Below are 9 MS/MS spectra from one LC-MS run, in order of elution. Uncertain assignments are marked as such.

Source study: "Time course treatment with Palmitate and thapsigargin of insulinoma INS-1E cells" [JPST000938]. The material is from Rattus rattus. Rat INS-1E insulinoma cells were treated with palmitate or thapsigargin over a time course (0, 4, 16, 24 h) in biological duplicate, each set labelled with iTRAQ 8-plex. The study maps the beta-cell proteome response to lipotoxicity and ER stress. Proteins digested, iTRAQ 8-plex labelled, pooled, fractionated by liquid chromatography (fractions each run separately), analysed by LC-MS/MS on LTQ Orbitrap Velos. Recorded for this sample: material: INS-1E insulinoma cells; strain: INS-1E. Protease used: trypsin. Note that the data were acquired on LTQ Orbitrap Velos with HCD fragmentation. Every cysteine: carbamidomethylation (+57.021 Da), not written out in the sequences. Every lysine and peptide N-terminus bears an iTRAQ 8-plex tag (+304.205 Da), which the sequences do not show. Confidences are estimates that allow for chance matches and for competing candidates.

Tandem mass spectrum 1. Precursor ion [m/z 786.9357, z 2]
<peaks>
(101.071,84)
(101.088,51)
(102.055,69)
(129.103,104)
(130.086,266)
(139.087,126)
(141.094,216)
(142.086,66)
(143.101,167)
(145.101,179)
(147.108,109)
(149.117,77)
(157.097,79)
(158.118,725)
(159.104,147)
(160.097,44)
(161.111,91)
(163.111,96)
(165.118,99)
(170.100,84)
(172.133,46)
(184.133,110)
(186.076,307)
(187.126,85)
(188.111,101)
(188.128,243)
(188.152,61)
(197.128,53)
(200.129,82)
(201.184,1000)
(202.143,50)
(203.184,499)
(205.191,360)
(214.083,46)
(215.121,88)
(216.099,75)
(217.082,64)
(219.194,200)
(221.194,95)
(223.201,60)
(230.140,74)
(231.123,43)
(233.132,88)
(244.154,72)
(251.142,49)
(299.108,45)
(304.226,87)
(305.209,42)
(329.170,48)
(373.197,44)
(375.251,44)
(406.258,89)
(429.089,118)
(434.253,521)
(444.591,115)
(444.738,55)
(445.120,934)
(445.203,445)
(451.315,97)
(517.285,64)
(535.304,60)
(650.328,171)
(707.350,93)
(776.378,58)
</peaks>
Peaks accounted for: immonium Q (101.071); immonium E (102.055); cleaved tag (305.209); a1 (406.258); b1 (434.253); y1 (451.315); b2-H2O (517.285); b2 (535.304); b3 (650.328); b4 (707.350); b5-H2O (776.378)
ID: ETDGSSQIK
Est. probability: 90%
Other possibilities: none close

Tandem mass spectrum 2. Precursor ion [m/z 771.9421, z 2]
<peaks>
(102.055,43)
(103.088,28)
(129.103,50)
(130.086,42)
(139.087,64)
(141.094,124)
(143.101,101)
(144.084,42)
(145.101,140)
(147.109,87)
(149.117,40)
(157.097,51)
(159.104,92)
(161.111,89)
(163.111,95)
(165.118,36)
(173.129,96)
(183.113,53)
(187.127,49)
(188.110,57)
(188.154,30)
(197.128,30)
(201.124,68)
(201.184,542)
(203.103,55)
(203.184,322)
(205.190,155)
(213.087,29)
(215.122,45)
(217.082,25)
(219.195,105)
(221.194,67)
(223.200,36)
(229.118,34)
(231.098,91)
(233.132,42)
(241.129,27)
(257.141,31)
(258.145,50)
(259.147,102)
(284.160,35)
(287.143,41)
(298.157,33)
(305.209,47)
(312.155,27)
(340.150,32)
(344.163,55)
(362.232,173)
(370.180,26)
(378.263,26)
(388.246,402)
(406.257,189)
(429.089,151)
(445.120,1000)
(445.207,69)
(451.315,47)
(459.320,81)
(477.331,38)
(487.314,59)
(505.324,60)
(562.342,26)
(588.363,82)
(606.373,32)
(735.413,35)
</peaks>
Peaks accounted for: immonium E (102.055); cleaved tag (305.209); a1 (378.263); b1 (406.257); y1 (451.315); a2 (477.331); b2-H2O (487.314); b2 (505.324); y2-H2O (562.342); b3-H2O (588.363); b3 (606.373); b4 (735.413)
ID: TVTEIDEK
Est. probability: 90%
Other possibilities: none close

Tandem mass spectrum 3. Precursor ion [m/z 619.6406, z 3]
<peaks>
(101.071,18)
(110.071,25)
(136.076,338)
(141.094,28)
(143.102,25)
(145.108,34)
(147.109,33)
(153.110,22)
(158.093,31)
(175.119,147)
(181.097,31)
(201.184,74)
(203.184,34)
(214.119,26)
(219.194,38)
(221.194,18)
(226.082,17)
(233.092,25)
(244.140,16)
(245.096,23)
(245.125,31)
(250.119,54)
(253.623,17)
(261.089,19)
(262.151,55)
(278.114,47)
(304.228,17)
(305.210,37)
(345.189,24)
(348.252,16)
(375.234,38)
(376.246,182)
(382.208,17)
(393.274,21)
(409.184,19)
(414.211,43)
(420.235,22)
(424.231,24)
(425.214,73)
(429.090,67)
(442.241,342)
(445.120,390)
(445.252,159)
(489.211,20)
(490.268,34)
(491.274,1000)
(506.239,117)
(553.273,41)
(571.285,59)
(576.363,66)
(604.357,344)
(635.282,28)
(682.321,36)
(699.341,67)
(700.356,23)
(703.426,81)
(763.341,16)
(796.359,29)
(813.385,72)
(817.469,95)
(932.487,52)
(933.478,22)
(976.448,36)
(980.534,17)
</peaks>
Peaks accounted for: immonium Q (101.071); immonium Y (136.076); y1-NH3 (158.093); y1 (175.119); internal VN (214.119); y2-H2O (244.140); internal PM[Oxidation] (245.096); y2-NH3 (245.125); internal NY-CO (250.119); y4++ (253.623); y2 (262.151); internal NY (278.114); cleaved tag (305.210); y3-CH4SO (345.189); a1 (348.252); b1 (376.246); y3 (409.184); y4-CH4SO (442.241); y4-NH3 (489.211); internal IVNY (490.268); b2 (491.274); y4 (506.239); y5-CH4SO (571.285); a3 (576.363); b3 (604.357); y5 (635.282); y6-CH4SO (699.341); y6-CH4SO isotope (700.356); b4 (703.426); y6 (763.341); y7-CH4SO (813.385); b5 (817.469); y8-CH4SO (976.448); b6 (980.534)
ID: ADIVNYNQEPM[Oxidation]SR
Est. probability: 99%
Other possibilities: none close

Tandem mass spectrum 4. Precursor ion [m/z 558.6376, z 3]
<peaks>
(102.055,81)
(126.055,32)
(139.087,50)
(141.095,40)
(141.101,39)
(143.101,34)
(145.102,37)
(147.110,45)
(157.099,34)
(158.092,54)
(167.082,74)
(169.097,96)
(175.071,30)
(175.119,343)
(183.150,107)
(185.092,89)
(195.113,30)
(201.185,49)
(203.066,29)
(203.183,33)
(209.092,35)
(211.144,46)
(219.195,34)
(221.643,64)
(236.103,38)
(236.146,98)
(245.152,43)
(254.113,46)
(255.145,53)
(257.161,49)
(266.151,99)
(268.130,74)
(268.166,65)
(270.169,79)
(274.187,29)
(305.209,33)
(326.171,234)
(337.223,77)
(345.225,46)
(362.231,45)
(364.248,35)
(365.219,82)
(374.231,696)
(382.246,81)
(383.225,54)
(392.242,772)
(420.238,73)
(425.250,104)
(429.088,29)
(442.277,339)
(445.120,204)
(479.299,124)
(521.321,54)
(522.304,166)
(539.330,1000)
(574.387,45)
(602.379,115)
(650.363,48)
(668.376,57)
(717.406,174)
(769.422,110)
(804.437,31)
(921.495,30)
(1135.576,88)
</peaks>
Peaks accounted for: immonium E (102.055); internal PA-CO (141.101); y1-NH3 (158.092); internal PA (169.097); internal DS-CO (175.071); y1 (175.119); internal PL-CO (183.150); internal PP (195.113); internal DS (203.066); internal PL (211.144); y4++ (221.643); y2-NH3 (257.161); internal PPA (266.151); internal PAV (268.166); y5++ (270.169); y2 (274.187); cleaved tag (305.209); y6-NH3++ (326.171); y3 (345.225); a1 (364.248); internal PPAV (365.219); b1 (392.242); y4-NH3 (425.250); y4 (442.277); y5-NH3 (522.304); y5 (539.330); a3 (574.387); b3 (602.379); y6-H2O (650.363); y6 (668.376); b4 (717.406); y7 (769.422); b5 (804.437); b8 (1135.576)
ID: SPLDSTTEPPAVR
Est. probability: 99%
Other possibilities: none close

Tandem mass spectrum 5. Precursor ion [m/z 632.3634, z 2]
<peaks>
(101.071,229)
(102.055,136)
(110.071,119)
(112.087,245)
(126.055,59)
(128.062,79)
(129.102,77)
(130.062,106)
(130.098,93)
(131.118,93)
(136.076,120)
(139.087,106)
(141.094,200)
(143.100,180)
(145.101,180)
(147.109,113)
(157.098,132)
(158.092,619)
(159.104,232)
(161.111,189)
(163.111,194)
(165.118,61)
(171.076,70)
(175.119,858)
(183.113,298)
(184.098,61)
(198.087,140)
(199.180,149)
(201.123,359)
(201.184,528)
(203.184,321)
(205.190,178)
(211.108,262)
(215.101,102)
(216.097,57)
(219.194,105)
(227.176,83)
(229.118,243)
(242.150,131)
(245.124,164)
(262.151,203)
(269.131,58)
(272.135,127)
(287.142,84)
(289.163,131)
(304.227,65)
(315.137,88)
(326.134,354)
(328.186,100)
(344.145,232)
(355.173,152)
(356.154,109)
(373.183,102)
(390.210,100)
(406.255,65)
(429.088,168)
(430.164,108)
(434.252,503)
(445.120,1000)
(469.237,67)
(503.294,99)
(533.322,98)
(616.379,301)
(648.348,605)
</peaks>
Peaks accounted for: immonium Q (101.071); immonium E (102.055); immonium R-NH3 (112.087); y1-NH3 (158.092); y1 (175.119); y2-NH3 (245.124); y2 (262.151); internal VDL (328.186); y3-NH3 (373.183); y3 (390.210); a1 (406.255); b1 (434.252); y4 (503.294); b2 (533.322); y5 (616.379); b3 (648.348)
ID: EVDLLQSR
Est. probability: 99%
Other possibilities: none close

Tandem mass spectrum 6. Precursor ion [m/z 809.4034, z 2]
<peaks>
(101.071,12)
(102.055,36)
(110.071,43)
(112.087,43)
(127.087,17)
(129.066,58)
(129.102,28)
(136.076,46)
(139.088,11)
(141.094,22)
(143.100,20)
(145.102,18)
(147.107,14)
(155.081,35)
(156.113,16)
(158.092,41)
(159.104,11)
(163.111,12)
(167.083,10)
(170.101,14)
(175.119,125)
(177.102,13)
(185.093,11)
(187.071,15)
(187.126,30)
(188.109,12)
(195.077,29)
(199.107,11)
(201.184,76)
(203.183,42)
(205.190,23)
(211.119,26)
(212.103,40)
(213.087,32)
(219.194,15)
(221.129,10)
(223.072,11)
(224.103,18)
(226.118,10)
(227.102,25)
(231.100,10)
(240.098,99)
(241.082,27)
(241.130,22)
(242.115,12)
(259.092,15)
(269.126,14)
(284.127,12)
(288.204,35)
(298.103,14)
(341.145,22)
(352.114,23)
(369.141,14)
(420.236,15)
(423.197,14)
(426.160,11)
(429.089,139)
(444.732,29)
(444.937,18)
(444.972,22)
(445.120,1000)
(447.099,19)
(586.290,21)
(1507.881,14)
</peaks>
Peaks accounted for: no assignments
ID: unassigned

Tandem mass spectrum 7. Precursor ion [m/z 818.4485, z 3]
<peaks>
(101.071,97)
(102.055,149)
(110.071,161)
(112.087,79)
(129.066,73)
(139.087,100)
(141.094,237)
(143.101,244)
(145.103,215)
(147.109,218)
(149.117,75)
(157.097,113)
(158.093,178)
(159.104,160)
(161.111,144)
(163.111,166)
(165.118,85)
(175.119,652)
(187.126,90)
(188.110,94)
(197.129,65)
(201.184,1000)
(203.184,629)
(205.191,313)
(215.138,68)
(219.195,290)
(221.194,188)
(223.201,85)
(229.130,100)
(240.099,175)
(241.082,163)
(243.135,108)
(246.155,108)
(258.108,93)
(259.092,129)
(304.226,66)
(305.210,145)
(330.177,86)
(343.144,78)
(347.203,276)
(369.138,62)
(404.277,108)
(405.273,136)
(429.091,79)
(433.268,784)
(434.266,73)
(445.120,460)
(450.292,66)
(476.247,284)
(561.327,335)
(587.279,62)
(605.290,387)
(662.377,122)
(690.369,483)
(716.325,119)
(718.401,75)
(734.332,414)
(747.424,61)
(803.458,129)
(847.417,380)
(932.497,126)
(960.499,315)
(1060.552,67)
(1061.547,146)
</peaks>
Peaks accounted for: immonium Q (101.071); immonium E (102.055); immonium R-NH3 (112.087); y1-NH3 (158.093); y1 (175.119); internal EI-CO (215.138); y2-NH3 (229.130); internal QE-H2O (240.099); internal EE-H2O (241.082); internal EI (243.135); y2 (246.155); internal QE (258.108); internal EE (259.092); cleaved tag (305.210); y3-NH3 (330.177); y3 (347.203); a1 (405.273); b1 (433.268); b1 isotope (434.266); y4 (476.247); b2 (561.327); y5-H2O (587.279); y5 (605.290); a3 (662.377); b3 (690.369); y6-H2O (716.325); y6 (734.332); b7++ (747.424); b4 (803.458); y7 (847.417); b5 (932.497); y8 (960.499); b6 (1061.547)
ID: QQEIEEKLIEEETAR
Est. probability: 99%
Other possibilities: none close

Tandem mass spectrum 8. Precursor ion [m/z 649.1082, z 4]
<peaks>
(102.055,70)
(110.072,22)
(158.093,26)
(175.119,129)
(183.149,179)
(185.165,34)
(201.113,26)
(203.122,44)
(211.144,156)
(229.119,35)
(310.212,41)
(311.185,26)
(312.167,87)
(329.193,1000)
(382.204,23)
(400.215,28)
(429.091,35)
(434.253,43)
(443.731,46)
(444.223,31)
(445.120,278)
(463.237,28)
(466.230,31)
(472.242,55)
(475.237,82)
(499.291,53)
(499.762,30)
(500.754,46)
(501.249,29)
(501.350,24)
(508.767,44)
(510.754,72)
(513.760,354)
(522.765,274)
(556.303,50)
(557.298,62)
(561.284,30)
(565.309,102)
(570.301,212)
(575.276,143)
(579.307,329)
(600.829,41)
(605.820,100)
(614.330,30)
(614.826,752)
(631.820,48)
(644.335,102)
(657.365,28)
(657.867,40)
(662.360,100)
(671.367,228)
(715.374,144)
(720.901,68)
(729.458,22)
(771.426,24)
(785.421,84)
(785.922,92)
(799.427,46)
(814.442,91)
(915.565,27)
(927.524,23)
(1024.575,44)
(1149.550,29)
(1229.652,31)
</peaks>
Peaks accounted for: immonium E (102.055); immonium H (110.072); y1-NH3 (158.093); y1 (175.119); internal PL-CO (183.149); internal PL (211.144); internal VE (229.119); internal PLV (310.212); y3-H2O (311.185); y3-NH3 (312.167); y3 (329.193); b4++ (400.215); b1 (434.253); b5++ (443.731); y4 (444.223); b6-H2O++ (463.237); b6++ (472.242); b7-H2O++ (513.760); b7++ (522.765); y5 (557.298); b8-H2O++ (570.301); b8++ (579.307); b9-H2O++ (605.820); b9++ (614.826); y6 (644.335); b3 (662.360); b10++ (671.367); y7 (715.374); b11++ (720.901); a4 (771.426); b12++ (785.421); b12++ isotope (785.922); b4 (799.427); y8 (814.442); y9 (927.524); y10 (1024.575)
ID: EVEHSGTLALVEPLVASLDPGR
Est. probability: 99%
Other possibilities: none close

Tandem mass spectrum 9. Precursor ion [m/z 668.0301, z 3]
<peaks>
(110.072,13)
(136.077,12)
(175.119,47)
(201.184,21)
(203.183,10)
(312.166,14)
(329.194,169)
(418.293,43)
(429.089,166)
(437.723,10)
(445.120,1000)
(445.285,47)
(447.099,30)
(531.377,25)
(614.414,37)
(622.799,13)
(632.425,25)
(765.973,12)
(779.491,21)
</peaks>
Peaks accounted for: immonium Y (136.077); y1 (175.119); y3-NH3 (312.166); y3 (329.194); b1 (418.293); b2 (531.377); b3-H2O (614.414); b3 (632.425); b4 (779.491)
ID: LLTFLEISSSYDPGR
Est. probability: 90%
Other possibilities: none close